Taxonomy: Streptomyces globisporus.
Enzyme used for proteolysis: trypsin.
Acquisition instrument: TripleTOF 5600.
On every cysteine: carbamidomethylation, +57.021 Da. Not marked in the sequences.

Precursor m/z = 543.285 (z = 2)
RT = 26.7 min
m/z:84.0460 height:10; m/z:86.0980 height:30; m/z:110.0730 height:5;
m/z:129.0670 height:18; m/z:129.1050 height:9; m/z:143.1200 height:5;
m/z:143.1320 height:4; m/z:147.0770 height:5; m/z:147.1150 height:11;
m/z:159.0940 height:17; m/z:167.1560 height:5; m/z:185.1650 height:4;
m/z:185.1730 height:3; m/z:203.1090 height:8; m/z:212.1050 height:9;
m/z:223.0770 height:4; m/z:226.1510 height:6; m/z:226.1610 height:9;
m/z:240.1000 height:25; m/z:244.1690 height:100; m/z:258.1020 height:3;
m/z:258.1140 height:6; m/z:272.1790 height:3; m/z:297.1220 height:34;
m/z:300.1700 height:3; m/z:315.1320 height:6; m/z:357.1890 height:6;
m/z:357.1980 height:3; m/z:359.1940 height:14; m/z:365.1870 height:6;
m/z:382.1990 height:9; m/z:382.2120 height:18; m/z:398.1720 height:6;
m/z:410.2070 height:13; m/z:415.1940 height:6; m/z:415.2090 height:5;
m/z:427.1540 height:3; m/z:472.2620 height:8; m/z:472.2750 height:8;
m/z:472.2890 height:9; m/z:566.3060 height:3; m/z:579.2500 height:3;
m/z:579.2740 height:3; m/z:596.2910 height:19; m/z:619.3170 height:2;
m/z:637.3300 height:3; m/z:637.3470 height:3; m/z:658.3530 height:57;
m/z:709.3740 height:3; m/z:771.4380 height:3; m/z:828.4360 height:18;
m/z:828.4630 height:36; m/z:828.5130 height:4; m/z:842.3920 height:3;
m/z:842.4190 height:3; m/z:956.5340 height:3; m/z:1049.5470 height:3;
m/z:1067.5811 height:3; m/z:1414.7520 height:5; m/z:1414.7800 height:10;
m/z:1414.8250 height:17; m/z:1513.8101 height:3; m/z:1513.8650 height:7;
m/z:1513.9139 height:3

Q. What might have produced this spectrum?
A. EQGLWLDPK, probability 99%

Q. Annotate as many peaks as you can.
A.
84.0460	imm E-H2O
86.0980	imm L/I
147.1150	y1
159.0940	imm W
240.1000	b2-H2O
244.1690	y2
272.1790	internal LW-CO
297.1220	b3-H2O
300.1700	internal LW
315.1320	b3
359.1940	y3
410.2070	b4-H2O
472.2750	y4
596.2910	b5-H2O
658.3530	y5
709.3740	b6-H2O
771.4380	y6
828.4630	y7
842.3920	b7
956.5340	y8

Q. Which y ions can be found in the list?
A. y1, y2, y3, y4, y5, y6, y7 and y8.